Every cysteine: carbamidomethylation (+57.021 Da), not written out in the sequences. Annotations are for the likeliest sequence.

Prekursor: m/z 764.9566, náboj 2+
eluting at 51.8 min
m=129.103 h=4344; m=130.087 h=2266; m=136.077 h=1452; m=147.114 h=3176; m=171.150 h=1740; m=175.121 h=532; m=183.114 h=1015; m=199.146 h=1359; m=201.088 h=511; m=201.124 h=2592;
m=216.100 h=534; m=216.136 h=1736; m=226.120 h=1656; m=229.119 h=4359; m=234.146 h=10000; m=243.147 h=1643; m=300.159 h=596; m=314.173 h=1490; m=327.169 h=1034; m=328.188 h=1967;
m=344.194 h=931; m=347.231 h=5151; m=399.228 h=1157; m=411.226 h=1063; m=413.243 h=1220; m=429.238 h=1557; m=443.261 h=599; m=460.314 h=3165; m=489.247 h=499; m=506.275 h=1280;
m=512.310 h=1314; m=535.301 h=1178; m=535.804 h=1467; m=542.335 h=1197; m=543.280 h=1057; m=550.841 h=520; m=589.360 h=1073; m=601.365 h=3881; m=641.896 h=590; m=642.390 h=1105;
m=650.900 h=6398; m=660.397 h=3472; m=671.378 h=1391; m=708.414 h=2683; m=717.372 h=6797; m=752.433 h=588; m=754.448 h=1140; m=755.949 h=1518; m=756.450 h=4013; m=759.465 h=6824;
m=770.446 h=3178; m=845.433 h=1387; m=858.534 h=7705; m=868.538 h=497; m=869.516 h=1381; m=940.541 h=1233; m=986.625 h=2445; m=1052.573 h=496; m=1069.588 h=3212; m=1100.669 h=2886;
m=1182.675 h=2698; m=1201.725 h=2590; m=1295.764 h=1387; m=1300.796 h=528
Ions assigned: {"147.114": "y1 +K", "234.146": "y2 +S", "347.231": "y3 +L", "460.314": "y4 +I", "589.360": "y5 +E", "660.397": "y6 +A", "759.465": "y7 +V", "858.534": "y8 +V", "986.625": "y9 +K", "1100.669": "y10 +N", "550.841": "y10^2+", "1201.725": "y11 +T", "601.365": "y11^2+", "1300.796": "y12 +V", "650.900": "y12^2+", "708.414": "y13^2+ +D", "229.119": "b2 +ID", "328.188": "b3 +V", "429.238": "b4 +T", "543.280": "b5 +N", "671.378": "b6 +K", "770.446": "b7 +V", "869.516": "b8 +V", "940.541": "b9 +A", "1069.588": "b10 +E", "535.301": "b10^2+", "1182.675": "b11 +I", "1295.764": "b12 +L", "129.103": "y1-H2O", "130.087": "y1-NH3", "216.136": "y2-H2O", "642.390": "y6-H2O", "641.896": "y12-H2O^2+", "411.226": "b4-H2O", "752.433": "b7-H2O", "1052.573": "b10-NH3", "201.124": "a2", "755.949": "parent-H2O^2+", "756.450": "parent-NH3^2+", "171.150": "int(VV-CO)", "199.146": "int(VV)", "201.088": "int(AE)", "216.100": "int(TN)", "243.147": "int(NK)", "300.159": "int(VAE)", "314.173": "int(AEI)", "344.194": "int(TNK)", "399.228": "int(VVAE)", "413.243": "int(VAEI)", "443.261": "int(VTNK)", "535.804": "b10^2+ 13C"}
Proposed peptide: IDVTNKVVAEILSK
Posterior probability: 99%
PTMs: none
Share of listed intensity explained: 86%
Backbone bonds with an ion: 13 of 13
From protein: Endophilin-A3 (SH3GL3, Q99963)
Protein positions: 40-53
Precursor neutral mass: 1527.899 Da
Order taken from the database: none

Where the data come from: The sample was obtained from Homo sapiens. Protein cleavage by trypsin. Precursor fragmentation: HCD.